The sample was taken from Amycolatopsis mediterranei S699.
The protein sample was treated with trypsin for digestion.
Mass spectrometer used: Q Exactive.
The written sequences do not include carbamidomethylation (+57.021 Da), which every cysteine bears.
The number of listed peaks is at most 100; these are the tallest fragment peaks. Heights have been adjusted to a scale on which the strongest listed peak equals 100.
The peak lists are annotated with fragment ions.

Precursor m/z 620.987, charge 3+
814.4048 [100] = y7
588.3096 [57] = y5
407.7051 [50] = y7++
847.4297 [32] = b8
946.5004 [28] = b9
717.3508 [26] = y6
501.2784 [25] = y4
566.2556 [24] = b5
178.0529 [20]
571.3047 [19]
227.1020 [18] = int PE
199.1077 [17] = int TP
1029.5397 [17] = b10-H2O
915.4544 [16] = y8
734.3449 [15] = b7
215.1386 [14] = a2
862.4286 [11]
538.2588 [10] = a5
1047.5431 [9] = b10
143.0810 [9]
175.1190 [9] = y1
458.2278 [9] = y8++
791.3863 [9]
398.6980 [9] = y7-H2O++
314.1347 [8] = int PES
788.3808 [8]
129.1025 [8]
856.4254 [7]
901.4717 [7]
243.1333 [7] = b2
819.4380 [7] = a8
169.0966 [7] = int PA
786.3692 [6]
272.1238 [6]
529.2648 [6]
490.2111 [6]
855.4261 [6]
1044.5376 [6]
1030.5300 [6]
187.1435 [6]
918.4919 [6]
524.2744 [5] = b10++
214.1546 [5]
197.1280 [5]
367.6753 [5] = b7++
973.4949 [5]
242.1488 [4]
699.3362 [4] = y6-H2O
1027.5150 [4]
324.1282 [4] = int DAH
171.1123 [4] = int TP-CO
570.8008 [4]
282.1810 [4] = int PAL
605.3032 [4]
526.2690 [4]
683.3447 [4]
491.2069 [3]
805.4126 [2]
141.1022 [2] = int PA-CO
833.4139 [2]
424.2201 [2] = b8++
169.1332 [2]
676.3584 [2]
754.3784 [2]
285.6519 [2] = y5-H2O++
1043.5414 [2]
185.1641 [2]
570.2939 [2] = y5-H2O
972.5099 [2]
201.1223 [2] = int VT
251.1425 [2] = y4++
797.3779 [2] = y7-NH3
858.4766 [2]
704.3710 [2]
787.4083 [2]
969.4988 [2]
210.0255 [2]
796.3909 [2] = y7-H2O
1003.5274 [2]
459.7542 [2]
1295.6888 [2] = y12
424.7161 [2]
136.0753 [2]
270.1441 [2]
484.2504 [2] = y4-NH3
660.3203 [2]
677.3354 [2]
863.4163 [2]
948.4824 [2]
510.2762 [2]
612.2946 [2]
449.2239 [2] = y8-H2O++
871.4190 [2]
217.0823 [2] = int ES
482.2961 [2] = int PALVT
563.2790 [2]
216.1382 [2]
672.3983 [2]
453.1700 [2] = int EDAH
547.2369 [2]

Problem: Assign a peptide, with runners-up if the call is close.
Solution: LEDAHPALVTPESPTQR
Estimated confidence: 0.99

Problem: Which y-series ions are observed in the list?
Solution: y1, y4, y5, y6, y7, y8 and y12.